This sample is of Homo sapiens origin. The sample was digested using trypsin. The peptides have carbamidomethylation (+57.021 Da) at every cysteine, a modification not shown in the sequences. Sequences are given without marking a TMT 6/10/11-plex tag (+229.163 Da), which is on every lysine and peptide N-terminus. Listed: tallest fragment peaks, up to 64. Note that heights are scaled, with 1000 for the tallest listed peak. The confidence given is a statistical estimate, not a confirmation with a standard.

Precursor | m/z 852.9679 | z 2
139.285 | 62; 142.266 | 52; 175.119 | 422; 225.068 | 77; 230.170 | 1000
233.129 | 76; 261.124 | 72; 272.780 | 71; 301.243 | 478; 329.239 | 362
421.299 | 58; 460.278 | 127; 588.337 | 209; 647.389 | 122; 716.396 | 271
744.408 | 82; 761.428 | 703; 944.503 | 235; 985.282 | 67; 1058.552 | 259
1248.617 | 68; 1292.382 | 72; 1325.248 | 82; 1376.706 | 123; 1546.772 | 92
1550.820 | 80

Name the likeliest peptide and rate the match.
VMQQLDNPYIVR (99%)

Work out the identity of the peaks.
175.12 = y1, 230.17 = whole tag, 233.13 = internal PY-CO, 261.12 = internal PY, 301.24 = a1, 329.24 = b1, 460.28 = b2, 588.34 = b3, 647.39 = y5, 716.40 = b4, 744.41 = y6-NH3, 761.43 = y6, 944.50 = b6, 1058.55 = b7, 1376.71 = y11

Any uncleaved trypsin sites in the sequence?
No site was missed.